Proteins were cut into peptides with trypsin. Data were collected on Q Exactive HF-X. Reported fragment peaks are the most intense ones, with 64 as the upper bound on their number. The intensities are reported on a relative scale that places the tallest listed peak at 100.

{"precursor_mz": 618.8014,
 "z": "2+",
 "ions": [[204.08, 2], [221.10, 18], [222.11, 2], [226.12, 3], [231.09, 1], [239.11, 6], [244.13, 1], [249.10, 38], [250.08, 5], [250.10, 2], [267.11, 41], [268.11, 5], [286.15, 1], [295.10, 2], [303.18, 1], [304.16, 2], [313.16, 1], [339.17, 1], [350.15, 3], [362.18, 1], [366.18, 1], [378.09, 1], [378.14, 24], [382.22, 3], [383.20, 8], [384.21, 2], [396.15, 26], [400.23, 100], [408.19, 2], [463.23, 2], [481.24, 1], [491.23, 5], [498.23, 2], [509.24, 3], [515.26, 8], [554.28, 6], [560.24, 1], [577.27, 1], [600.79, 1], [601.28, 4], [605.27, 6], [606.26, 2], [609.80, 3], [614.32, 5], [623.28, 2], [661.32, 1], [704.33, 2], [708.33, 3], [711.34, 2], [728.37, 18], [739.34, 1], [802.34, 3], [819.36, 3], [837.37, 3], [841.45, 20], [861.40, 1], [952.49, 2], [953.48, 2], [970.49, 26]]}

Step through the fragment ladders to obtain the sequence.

The 2+ precursor at m/z 618.8014 corresponds to a neutral mass of 1235.588 Da.

For the y series, read from the C-terminus and start from water plus a proton (19.018):
y2 303.18: +284.16 = a gap that may be Q + R (this step gives no order)
y3 400.23: +97.05 = P
y4 515.26: +115.03 = D
y5 614.32: +99.06 = V
y6 728.37: +114.05 = N
y7 841.45: +113.08 = L/I
y8 970.49: +129.04 = E
How far from the last y ion to MH+? 266.11 = a gap that may be E + H (this step gives no order)

Reading the b ions from the N-terminus, with a proton (1.007) as the start:
b2 267.11: +266.10 = a gap that may be E + H (this step gives no order)
b3 396.15: +129.04 = E
b4 509.24: +113.09 = L/I
b5 623.28: +114.04 = N
b7 837.37: +214.09 = a gap that may be D + V (this step gives no order)
Step from the last b ion to MH+ less water: 381.21 = a stretch that the mass alone does not identify

What the steps support is <266.10>ELNVDP<284.16>; they leave the rest open. Read L as L or I.

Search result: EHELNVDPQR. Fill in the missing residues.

The gap of 266.10 is EH, calculated 266.102.
The gap of 284.16 is QR, calculated 284.160.
The whole peptide comes to 1235.589 Da, against 1235.588 measured.

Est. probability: 0.99
Ion assignments:
mz,ion
303.18,y2+ +QR
400.23,y3+ +P
515.26,y4+ +D
614.32,y5+ +V
728.37,y6+ +N
841.45,y7+ +L
970.49,y8+ +E
554.28,y9++ +H
267.11,b2+ +EH
396.15,b3+ +E
509.24,b4+ +L
623.28,b5+ +N
837.37,b7+ +VD
286.15,y2-NH3+
382.22,y3-H2O+
383.20,y3-NH3+
498.23,y4-NH3+
711.34,y6-NH3+
952.49,y8-H2O+
953.48,y8-NH3+
249.10,b2-H2O+
378.14,b3-H2O+
491.23,b4-H2O+
605.27,b5-H2O+
606.26,b5-NH3+
704.33,b6-H2O+
819.36,b7-H2O+
239.11,a2+
481.24,a4+
609.80,p-H2O++
226.12,int. PQ